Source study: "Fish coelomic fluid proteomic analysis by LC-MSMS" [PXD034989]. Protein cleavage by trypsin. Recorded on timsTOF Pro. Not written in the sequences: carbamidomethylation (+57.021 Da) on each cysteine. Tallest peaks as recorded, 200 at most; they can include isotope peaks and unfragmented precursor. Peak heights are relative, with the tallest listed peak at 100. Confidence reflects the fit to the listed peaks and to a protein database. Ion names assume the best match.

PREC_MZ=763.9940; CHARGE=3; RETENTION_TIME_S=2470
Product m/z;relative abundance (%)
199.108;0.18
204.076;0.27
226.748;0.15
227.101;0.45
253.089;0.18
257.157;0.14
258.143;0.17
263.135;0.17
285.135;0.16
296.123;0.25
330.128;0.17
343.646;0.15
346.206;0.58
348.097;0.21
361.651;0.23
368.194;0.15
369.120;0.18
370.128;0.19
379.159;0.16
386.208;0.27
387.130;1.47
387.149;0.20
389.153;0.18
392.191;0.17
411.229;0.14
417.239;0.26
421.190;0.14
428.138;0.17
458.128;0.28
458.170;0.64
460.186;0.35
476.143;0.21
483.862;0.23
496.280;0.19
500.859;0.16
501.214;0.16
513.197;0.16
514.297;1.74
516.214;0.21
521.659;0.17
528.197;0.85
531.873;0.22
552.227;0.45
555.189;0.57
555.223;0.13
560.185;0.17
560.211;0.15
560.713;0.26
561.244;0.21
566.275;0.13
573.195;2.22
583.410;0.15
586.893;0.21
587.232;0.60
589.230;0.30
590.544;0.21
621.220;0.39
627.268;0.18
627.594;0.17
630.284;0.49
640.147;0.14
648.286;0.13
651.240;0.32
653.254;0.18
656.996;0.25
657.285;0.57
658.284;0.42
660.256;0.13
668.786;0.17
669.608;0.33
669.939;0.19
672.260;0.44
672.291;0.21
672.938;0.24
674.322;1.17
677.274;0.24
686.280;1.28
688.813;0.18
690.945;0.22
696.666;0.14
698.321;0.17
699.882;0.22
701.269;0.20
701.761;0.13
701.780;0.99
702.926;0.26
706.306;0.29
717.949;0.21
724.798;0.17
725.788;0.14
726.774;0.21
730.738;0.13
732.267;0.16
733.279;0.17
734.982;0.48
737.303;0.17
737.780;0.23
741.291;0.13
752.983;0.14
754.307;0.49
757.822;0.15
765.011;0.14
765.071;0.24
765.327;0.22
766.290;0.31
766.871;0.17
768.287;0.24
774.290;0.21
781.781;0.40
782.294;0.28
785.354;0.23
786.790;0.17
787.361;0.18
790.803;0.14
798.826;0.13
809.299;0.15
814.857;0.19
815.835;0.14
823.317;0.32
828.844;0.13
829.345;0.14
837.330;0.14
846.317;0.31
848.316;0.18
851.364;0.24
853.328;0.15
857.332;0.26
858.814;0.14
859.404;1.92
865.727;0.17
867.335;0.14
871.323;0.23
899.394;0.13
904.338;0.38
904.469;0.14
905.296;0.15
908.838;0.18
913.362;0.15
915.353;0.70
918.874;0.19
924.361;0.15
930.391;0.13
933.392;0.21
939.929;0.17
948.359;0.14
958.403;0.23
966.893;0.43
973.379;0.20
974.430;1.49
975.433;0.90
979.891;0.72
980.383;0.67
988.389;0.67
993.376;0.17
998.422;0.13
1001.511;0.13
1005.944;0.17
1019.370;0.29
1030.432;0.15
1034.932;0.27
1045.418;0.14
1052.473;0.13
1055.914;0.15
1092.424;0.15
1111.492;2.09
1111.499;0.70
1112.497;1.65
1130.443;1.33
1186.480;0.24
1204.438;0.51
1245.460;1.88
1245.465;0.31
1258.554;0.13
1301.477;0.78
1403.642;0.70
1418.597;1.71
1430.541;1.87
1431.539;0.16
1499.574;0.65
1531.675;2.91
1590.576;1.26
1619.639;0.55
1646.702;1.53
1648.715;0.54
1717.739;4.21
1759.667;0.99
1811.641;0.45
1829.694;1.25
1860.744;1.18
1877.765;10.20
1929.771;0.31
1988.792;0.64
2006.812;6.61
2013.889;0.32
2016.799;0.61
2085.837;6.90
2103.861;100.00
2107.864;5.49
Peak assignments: internal PE-CO 199.11 | internal PE 227.10 | y2-NH3+ 258.14 | internal FH 285.14 | y3+ 346.21 | internal PAAQ 368.19 | internal PEC-H2O 369.12 | internal PEC 387.13 | internal LCF 421.19 | internal PECA 458.17 | internal CADL 460.19 | internal ECAD 476.14 | y5+ 514.30 | b5-H2O+ 555.22 | internal PECAD 573.20 | y17+++ 669.61 | y17+++ 13C 669.94 | y6+ 674.32 | internal PECADL 686.28 | y19+++ 734.98 | b7-H2O+ 741.29 | y13-NH3++ 757.82 | y7-NH3+ 785.35 | y14-H2O++ 814.86 | y8+ 859.40 | y16-H2O++ 930.39 | y9+ 974.43 | y9+ 13C 975.43 | y10+ 1111.49 | y10+ 13C 1112.50 | y11+ 1258.55 | y12+ 1418.60 | y13+ 1531.68 | y14+ 1646.70 | y15+ 1717.74 | y16-NH3+ 1860.74 | y16+ 1877.77 | y17-H2O+ 1988.79 | y17+ 2006.81 | y18-H2O+ 2085.84 | y18+ 2103.86
Peptide call: SVPECADLCFHDGQCPAAQK
How sure: 99%
Calculated mass: 2288.9613 Da; Matched intensity: 75%; Bond coverage: 15 of 19; Source protein: Fibroin heavy chain-like (LOC113066395, A0A6P6MBL3); Location: 94-113; Precursor neutral mass: 2288.960 Da; Residues whose order the peaks leave open: G13-Q14, P16-A17, A18-K20